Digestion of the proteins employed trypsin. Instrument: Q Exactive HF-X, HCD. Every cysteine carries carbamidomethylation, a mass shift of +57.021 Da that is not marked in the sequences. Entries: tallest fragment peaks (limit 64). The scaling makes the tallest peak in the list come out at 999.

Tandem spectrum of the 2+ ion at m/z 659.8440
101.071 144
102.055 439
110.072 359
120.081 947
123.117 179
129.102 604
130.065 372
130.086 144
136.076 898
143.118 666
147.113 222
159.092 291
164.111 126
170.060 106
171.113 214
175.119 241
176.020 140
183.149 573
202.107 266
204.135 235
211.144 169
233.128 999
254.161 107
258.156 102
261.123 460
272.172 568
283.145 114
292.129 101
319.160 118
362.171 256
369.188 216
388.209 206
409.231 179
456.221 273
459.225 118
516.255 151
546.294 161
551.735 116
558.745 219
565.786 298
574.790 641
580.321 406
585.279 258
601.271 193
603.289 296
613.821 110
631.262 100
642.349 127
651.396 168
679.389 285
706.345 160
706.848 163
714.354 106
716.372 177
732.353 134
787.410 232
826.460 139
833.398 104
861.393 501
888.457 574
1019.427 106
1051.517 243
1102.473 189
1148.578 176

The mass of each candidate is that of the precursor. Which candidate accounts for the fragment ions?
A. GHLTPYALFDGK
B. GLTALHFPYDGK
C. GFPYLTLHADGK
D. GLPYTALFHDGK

Candidate D.

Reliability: firm
Annotated peaks: immonium F at 120.081, immonium Y at 136.076, a2 at 143.118, y10^2 at 574.790, y1-H2O at 129.102, y8 at 888.457, immonium H at 110.072, y10-H2O^2 at 565.786, y5 at 603.289, y4 at 456.221, y5-H2O at 585.279, int(PYT) at 362.171, y9 at 1051.517, y2 at 204.135, y7 at 787.410, y1 at 147.113, b2 at 171.113, y6 at 716.372, y10 at 1148.578, int(PYTAL) at 546.294, y1-NH3 at 130.086, y3 at 319.160